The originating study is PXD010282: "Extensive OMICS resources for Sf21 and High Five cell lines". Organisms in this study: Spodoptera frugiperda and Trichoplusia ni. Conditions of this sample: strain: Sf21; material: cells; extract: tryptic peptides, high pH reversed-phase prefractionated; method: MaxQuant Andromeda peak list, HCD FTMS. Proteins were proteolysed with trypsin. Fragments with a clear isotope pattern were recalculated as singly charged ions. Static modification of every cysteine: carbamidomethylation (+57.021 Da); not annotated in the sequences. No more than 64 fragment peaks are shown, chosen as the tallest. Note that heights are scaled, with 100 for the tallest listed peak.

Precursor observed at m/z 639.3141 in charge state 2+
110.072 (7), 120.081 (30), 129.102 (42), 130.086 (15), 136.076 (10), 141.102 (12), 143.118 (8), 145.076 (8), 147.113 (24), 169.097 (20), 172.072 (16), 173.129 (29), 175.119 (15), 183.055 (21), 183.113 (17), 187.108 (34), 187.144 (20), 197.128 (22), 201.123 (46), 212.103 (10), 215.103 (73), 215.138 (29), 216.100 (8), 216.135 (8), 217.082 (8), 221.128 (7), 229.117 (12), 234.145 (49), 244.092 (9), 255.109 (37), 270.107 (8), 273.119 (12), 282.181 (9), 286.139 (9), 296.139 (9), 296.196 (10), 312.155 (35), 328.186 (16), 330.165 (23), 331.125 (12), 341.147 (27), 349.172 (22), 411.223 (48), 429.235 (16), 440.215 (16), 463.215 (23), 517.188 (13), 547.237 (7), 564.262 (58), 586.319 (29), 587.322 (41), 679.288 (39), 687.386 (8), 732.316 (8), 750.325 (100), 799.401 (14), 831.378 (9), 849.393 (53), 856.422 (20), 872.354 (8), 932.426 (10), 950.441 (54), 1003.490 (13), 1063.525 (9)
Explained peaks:
147.113	y1+
234.145	y2+
349.172	y3+
463.215	y4+
564.262	y5+
679.288	y6+
750.325	y7+
849.393	y8+
950.441	y9+
1063.525	y10+
215.103	b2+
328.186	b3+
429.235	b4+
129.102	y1-H2O+
130.086	y1-NH3+
216.135	y2-H2O+
547.237	y5-NH3+
732.316	y7-H2O+
831.378	y8-H2O+
932.426	y9-H2O+
411.223	b4-H2O+
187.108	a2+
173.129	internal-TV-CO
183.113	internal-TV-H2O
187.144	internal-IT-CO
197.128	internal-IT-H2O
201.123	internal-TV
215.138	internal-IT
216.100	internal-TN
217.082	internal-DT
229.117	internal-DI
286.139	internal-VAD
312.155	internal-DIT-H2O
330.165	internal-DIT
331.125	internal-DTN
Putative peptide: VDITVADTNDSK
Chance of being right: 0.99
Runners-up: none close
Modifications: none
Chemical formula: C52H88N14O23
Mass error: -0.8 ppm
Intensity explained: 69%
Bonds covered: 10 of 11
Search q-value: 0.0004
Order taken from the database: V1-D2